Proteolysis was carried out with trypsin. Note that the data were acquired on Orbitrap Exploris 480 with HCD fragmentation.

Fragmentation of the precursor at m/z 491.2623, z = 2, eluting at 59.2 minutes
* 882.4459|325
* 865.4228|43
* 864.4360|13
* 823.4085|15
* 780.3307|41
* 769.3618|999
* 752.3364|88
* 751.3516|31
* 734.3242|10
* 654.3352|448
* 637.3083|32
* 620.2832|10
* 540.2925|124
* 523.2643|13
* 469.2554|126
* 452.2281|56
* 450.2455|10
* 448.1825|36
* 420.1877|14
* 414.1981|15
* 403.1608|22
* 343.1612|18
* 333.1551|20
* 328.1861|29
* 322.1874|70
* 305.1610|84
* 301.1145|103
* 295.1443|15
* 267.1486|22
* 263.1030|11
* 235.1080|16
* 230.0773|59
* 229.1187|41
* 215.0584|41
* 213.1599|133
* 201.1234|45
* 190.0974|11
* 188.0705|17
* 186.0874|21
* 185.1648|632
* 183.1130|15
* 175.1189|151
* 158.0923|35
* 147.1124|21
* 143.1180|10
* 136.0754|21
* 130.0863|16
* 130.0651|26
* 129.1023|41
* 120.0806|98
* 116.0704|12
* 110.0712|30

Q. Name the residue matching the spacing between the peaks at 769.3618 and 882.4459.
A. The difference is 113.0841, which corresponds to leucine or isoleucine (L/I), residue mass 113.0841.

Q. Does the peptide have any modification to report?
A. No, there is none to report.

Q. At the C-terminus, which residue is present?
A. R (arginine).

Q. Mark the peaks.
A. 175.1189 y1, 322.1874 y2, 469.2554 y3, 540.2925 y4, 654.3352 y5, 769.3618 y6, 882.4459 y7, 213.1599 b2, 328.1861 b3, 158.0923 y1-NH3, 305.1610 y2-NH3, 452.2281 y3-NH3, 523.2643 y4-NH3, 637.3083 y5-NH3, 751.3516 y6-H2O, 752.3364 y6-NH3, 864.4360 y7-H2O, 865.4228 y7-NH3, 185.1648 a2, 186.0874 int NA, 201.1234 int LD-CO, 229.1187 int LD, 230.0773 int DN, 267.1486 int FF-CO, 295.1443 int FF, 301.1145 int DNA, 333.1551 int NAF, 343.1612 int LDN, 414.1981 int LDNA, 448.1825 int DNAF, 120.0806 imm F

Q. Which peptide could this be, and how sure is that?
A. VLDNAFFR - 99%